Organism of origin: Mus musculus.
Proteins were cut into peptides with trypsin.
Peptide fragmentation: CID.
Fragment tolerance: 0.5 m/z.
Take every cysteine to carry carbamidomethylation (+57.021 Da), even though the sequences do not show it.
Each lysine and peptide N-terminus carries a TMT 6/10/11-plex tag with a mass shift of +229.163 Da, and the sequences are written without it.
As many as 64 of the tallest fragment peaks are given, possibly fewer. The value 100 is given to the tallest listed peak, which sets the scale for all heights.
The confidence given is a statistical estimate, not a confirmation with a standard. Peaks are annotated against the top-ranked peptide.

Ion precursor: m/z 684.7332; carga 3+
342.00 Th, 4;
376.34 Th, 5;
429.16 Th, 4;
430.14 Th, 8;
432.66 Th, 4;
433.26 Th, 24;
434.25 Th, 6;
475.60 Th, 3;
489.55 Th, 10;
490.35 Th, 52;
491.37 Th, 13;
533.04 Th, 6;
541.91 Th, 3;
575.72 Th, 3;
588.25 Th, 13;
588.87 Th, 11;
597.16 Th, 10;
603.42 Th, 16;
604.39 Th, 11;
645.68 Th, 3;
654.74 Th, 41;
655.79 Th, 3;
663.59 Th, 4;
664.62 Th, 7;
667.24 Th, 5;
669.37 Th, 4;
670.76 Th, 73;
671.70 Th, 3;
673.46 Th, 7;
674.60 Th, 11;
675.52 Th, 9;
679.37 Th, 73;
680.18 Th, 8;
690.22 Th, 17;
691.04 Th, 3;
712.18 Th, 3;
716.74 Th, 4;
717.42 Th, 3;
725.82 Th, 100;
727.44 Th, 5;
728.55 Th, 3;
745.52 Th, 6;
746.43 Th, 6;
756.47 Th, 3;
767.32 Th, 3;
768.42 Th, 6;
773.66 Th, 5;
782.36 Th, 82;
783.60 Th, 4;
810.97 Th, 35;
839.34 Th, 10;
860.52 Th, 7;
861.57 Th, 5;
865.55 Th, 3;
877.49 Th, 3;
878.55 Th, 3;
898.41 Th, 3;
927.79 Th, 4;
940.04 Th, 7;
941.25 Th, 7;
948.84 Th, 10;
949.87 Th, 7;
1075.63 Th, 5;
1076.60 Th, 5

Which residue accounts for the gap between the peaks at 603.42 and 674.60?
The separation is 71.18, consistent with alanine (A) at residue mass 71.04.

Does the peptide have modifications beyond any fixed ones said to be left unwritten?
None to report.

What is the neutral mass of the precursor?
2051.178 Da [(m/z − 1.00728) × 3].

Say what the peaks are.
376.34 = y1 +K, 433.26 = y2 +G, 490.35 = y3 +G, 603.42 = y4 +L, 674.60 = y5 +A, 745.52 = y6 +A, 860.52 = y7 +D, 1075.63 = y9 +SQ, 489.55 = b7^2, 597.16 = b9^2 +SQ, 654.74 = b10^2 +D, 690.22 = b11^2 +A, 725.82 = b12^2 +A, 782.36 = b13^2 +L, 839.34 = b15^2 +GG, 434.25 = y2 M+1, 491.37 = y3 M+1

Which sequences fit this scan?
ILAAEHLSQDAALGGK
Estimated confidence: 99%

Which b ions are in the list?
b7, b9, b10, b11, b12, b13 and b15.

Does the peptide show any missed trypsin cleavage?
Zero.

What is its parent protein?
Sterol-4-alpha-carboxylate 3-dehydrogenase, decarboxylating (Nsdhl, Q9R1J0), residues 237 to 252.

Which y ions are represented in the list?
y1, y2, y3, y4, y5, y6, y7 and y9.